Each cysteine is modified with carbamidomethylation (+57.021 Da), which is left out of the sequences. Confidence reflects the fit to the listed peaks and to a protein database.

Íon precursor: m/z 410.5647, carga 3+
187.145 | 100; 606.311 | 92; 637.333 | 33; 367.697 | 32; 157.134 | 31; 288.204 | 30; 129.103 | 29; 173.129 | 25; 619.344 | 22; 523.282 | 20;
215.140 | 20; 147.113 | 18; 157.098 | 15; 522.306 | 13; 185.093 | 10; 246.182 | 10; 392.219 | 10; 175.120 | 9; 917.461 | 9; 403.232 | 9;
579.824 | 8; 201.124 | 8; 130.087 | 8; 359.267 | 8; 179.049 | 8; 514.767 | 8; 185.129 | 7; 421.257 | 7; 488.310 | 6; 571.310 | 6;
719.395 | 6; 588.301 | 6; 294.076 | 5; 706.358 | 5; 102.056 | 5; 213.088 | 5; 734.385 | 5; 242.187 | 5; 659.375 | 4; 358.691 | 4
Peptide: ALKEEGNELVK (confidence 99%)
Modifications: none; Elemental formula: C53H92N14O19; Calculated mass: 1228.6663 Da; Error: +4.8 ppm; From protein: Translocase of outer mitochondrial membrane 34 (TOMM34, A0ABI0NLH2); Protein positions: 195-205; Protein's organism: Bos taurus; Measured neutral mass: 1228.672 Da; Residues whose order the peaks leave open: G6-N7
Marked peaks:
147.113 → y1
246.182 → y2
359.267 → y3
488.310 → y4
659.375 → y6
917.461 → y8
523.282 → y9(2+)
579.824 → y10(2+)
185.129 → b2
571.310 → b5
129.103 → y1-H2O
130.087 → y1-NH3
514.767 → y9-NH3(2+)
157.134 → a2
102.056 → Imm-E

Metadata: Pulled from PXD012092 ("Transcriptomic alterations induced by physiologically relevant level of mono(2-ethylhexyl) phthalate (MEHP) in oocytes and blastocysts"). This one is from Bos taurus. Experimental condition: material: in vitro matured oocytes (pool of 200). The protease here was trypsin. Mass spectrometer: Q Exactive.